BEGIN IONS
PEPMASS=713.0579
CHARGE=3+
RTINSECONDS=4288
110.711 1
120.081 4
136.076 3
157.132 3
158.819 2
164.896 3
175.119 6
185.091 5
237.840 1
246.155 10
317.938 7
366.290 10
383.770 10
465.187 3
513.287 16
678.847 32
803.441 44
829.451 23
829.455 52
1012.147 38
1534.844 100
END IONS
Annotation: 175.12 [y1 +R], 246.16 [y2 +A], 1534.84 [y14], 803.44 [y15 2+ +A], 157.13 [a2], 185.09 [int(SP)], 136.08 [immonium Y]
Peptide call: ALSPYAPPLMRPLLANADAR, probability 60%
Measured neutral mass: 2136.152 Da

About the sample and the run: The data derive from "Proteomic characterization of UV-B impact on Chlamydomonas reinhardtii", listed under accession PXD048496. Biological source: Chlamydomonas reinhardtii. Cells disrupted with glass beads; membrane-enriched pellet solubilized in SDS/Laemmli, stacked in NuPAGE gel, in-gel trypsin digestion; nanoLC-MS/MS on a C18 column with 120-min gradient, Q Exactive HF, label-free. The sample: material: cells, membrane-enriched pellet; treatment: control (UV-B blocked); time: 16 h; medium: High Salt Medium. Peptides were produced with trypsin as the protease. The spectra were recorded on Q Exactive HF.